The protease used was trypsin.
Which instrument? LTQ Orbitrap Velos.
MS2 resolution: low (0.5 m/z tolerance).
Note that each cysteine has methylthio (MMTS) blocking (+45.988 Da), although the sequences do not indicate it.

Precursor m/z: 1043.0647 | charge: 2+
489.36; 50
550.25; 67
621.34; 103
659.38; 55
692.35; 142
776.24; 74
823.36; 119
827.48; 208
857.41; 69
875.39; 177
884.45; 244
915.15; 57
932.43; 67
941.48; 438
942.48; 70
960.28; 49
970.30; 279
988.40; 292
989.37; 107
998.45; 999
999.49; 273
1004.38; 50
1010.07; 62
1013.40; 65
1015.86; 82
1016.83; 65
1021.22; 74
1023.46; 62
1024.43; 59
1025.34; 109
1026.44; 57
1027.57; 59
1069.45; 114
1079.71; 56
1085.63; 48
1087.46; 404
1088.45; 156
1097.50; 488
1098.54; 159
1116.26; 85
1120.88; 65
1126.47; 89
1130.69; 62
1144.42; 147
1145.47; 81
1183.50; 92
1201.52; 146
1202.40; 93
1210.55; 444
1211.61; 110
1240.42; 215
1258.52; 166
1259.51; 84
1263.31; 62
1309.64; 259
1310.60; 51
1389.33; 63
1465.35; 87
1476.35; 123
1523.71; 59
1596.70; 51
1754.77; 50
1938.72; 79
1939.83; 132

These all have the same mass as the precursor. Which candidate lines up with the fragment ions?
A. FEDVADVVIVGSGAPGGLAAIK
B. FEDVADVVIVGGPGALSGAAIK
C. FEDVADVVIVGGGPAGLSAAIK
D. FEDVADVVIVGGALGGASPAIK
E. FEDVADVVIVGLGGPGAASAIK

C (FEDVADVVIVGGGPAGLSAAIK).

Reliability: very strong
What each peak is:
- y5, 489.36
- y7, 659.38
- b7, 776.24
- y9, 827.48
- b8-H2O, 857.41
- b8, 875.39
- y10, 884.45
- y11, 941.48
- y11 isotope, 942.48
- b9-H2O, 970.30
- b9, 988.40
- b9 isotope, 989.37
- y12, 998.45
- y12 isotope, 999.49
- b10-H2O, 1069.45
- b10, 1087.46
- b10 isotope, 1088.45
- y13, 1097.50
- y13 isotope, 1098.54
- b11-H2O, 1126.47
- b11, 1144.42
- b11 isotope, 1145.47
- b12-H2O, 1183.50
- b12, 1201.52
- b12 isotope, 1202.40
- y14, 1210.55
- y14 isotope, 1211.61
- b13, 1258.52
- b13 isotope, 1259.51
- y15, 1309.64
- y15 isotope, 1310.60
- y17, 1523.71
- b17, 1596.70
- b19, 1754.77